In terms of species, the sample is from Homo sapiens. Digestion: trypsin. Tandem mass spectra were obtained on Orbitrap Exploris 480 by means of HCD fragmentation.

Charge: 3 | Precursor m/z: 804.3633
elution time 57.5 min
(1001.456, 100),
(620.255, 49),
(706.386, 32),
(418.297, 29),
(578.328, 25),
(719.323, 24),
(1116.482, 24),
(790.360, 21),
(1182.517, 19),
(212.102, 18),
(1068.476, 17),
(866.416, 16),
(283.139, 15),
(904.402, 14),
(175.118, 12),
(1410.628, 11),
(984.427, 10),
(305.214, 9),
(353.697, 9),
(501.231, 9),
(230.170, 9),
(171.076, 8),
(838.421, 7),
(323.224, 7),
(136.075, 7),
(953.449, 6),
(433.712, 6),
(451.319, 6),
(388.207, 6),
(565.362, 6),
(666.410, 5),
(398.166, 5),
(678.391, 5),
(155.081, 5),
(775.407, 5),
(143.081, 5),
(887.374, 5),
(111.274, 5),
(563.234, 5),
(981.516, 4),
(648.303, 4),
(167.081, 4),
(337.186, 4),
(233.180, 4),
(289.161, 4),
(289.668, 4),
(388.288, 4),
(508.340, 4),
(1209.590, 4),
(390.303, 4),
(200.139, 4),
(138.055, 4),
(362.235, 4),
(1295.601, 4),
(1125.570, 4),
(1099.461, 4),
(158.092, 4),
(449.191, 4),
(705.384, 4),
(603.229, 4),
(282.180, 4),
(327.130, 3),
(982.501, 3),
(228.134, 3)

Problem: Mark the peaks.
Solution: 158.092 y1-17; 175.118 y1; 200.139 internal NI-28; 212.102 internal PN; 228.134 internal NI; 283.139 internal PNA; 289.161 y2; 305.214 intact tag; 327.130 internal DPN; 390.303 a1; 398.166 internal DPNA; 418.297 b1; 449.191 y3; 501.231 y9^2; 563.234 y4; 578.328 b2; 603.229 y5-17; 620.255 y5; 678.391 a3; 706.386 b3; 719.323 y6; 790.360 y7; 838.421 a4; 866.416 b4; 887.374 y8-17; 904.402 y8; 953.449 b5; 984.427 y9-17; 1001.456 y9; 1068.476 b6; 1099.461 y10-17; 1116.482 y10; 1182.517 b7; 1295.601 b8; 1410.628 b9

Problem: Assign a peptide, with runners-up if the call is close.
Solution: (tmtpro)-LC(cam)QC(cam)SDNIDPNAVGNC(cam)NR (99%)